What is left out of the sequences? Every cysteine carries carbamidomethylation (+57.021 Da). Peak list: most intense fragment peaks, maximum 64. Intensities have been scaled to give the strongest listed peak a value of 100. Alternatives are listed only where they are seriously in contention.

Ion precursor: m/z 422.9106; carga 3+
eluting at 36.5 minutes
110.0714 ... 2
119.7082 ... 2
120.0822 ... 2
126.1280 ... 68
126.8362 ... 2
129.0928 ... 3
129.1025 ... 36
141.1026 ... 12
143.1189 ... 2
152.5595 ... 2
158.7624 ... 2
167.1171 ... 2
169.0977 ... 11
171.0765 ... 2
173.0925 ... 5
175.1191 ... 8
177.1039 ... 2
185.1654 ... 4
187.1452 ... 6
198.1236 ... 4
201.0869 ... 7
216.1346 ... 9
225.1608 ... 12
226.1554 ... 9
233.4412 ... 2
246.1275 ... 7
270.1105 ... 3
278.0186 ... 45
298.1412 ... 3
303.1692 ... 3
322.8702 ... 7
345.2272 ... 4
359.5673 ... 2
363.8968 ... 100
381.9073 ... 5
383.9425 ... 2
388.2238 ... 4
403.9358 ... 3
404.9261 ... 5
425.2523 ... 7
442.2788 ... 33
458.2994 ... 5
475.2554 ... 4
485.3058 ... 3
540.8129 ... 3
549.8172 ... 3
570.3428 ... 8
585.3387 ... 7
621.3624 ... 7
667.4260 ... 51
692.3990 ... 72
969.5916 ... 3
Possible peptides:
* PAESSKPKPGIR (0.99)
Modified residues: none
Chemical formula: C55H95N17O17
Cleavages seen: 7 of 11
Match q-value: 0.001
Species: Arabidopsis thaliana
Observed mass: 1265.710 Da
Residues whose order the peaks leave open: S4-K6, P7-K8, G10-I11
Explained peaks: 141.1026: a2, 169.0977: b2, 175.1191: y1, 298.1412: b3, 303.1692: internal-SSK, 345.2272: y3, 425.2523: y4-NH3, 442.2788: y4, 540.8129: y10-H2O^2, 549.8172: y10^2, 585.3387: y11^2, 667.4260: y6, 969.5916: y9

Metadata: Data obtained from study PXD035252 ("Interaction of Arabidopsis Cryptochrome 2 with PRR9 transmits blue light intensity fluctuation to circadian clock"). Taxon: Arabidopsis thaliana. Conditions of this sample: genotype: PRR9:PRR9-GFP transgenic; material: seedlings; treatment: blue light 40 µmol m-2 s-1; time: 5 h blue light from ZT0 (ZT5); medium: MS medium with 3% sucrose; extract: GFP-Trap immunoprecipitation of PRR9-GFP, on-bead trypsin digest. Protein cleavage by trypsin. MS instrument: Orbitrap Fusion Lumos | fragmentation: HCD.